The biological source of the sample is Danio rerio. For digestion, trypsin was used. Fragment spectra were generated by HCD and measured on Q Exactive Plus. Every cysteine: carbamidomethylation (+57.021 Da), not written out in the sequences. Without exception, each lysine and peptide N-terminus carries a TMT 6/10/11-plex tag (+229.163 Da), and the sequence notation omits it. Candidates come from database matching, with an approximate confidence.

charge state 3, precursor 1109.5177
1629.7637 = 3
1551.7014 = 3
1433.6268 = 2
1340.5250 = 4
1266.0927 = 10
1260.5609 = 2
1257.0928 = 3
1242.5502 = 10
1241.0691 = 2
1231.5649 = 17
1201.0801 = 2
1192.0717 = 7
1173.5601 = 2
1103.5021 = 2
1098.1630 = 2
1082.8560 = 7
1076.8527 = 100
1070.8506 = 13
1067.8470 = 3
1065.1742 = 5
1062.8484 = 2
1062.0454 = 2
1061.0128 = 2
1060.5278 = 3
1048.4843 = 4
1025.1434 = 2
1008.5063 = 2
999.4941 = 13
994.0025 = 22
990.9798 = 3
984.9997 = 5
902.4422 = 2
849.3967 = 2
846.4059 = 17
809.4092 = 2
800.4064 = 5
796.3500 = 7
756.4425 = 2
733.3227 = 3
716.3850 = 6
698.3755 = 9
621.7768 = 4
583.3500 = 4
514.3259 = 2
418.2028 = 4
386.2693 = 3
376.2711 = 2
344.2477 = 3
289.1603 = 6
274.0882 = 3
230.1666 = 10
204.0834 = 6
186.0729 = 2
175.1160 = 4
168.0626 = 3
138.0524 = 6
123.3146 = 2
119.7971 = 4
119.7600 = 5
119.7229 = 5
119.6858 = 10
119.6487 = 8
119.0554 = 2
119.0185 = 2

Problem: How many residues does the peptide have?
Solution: The peptide has 24 residues.

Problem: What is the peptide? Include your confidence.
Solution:
  RQS[+79.9663]DGEENDKPVSDGNVDLWEENR (near certain)

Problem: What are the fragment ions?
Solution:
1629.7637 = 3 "?"
1551.7014 = 3 "?"
1433.6268 = 2 "y12"
1340.5250 = 4 "b9"
1266.0927 = 10 "y20 2+"
1260.5609 = 2 "?"
1257.0928 = 3 "y20-H2O 2+"
1242.5502 = 10 "b9-H3PO4"
1241.0691 = 2 "b18 2+"
1231.5649 = 17 "y10"
1201.0801 = 2 "?"
1192.0717 = 7 "b18-H3PO4 2+"
1173.5601 = 2 "?"
1103.5021 = 2 "precursor-H2O 3+"
1098.1630 = 2 "?"
1082.8560 = 7 "?"
1076.8527 = 100 "precursor-H3PO4 3+"
1070.8506 = 13 "?"
1067.8470 = 3 "?"
1065.1742 = 5 "?"
1062.8484 = 2 "?"
1062.0454 = 2 "?"
1061.0128 = 2 "?"
1060.5278 = 3 "?"
1048.4843 = 4 "b14 2+"
1025.1434 = 2 "?"
1008.5063 = 2 "?"
999.4941 = 13 "b14-H3PO4 2+"
994.0025 = 22 "y15 2+"
990.9798 = 3 "b13 2+"
984.9997 = 5 "y15-H2O 2+"
902.4422 = 2 "?"
849.3967 = 2 "b10 2+"
846.4059 = 17 "y6"
809.4092 = 2 "?"
800.4064 = 5 "b10-H3PO4 2+"
796.3500 = 7 "b4"
756.4425 = 2 "?"
733.3227 = 3 "y5"
716.3850 = 6 "?"
698.3755 = 9 "b4-H3PO4"
621.7768 = 4 "b9-H3PO4 2+"
583.3500 = 4 "b3-H3PO4"
514.3259 = 2 "b2"
418.2028 = 4 "y3"
386.2693 = 3 "b1"
376.2711 = 2 "?"
344.2477 = 3 "?"
289.1603 = 6 "y2"
274.0882 = 3 "?"
230.1666 = 10 "?"
204.0834 = 6 "?"
186.0729 = 2 "?"
175.1160 = 4 "y1"
168.0626 = 3 "?"
138.0524 = 6 "?"
123.3146 = 2 "?"
119.7971 = 4 "?"
119.7600 = 5 "?"
119.7229 = 5 "?"
119.6858 = 10 "?"
119.6487 = 8 "?"
119.0554 = 2 "?"
119.0185 = 2 "?"

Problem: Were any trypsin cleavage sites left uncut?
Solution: 1 missed: after R1.